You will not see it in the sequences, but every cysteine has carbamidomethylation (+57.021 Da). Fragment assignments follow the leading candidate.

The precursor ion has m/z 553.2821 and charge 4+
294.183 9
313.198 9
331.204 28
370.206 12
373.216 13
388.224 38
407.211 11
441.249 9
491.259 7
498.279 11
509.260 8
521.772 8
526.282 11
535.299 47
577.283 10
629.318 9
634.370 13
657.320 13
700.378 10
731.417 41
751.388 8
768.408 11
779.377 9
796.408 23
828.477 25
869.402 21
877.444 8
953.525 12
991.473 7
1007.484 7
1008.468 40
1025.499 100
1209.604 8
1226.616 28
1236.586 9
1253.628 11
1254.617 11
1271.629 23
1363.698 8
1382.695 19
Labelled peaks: 331.204 [y3 +PSK], 388.224 [y4 +G], 535.299 [y5 +F], 634.370 [y6 +V], 731.417 [y7 +P], 828.477 [y8 +P], 526.282 [b5], 657.320 [b6 +M], 407.211 [b7++ +R], 1025.499 [b9 +PD], 577.283 [b10++ +Q], 1254.617 [b11 +T], 1382.695 [b12 +K], 370.206 [y4-H2O], 768.408 [y14-H2O++], 509.260 [b5-NH3], 796.408 [b7-NH3], 1007.484 [b9-H2O], 1008.468 [b9-NH3], 1236.586 [b11-H2O], 313.198 [a3], 498.279 [a5], 629.318 [a6], 1226.616 [a11], 294.183 [internal PPV], 441.249 [internal PPVF]
Candidate: RPSGQMRPDQTKPPVFGPSK
Reliability: secure
PTMs: none; Molecular formula: C96H156N30O28S; Calculated monoisotopic mass: 2209.1426 Da; Explained intensity: 78%; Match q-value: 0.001; Order not shown by the fragments: R1-Q5, P8-D9, P18-K20

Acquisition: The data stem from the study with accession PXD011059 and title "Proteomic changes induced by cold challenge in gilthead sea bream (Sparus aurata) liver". The analysed material came from Sparus aurata. Experimental condition: material: liver (pool of three fish); time: t0 (start, 18 °C); medium: experimental feed formulation; setting: recirculating aquaculture system tanks; extract: urea/thiourea/CHAPS protein extract, filter-aided tryptic digest. Proteolysis: trypsin. The mass spectrometer was Q-Tof Ultima.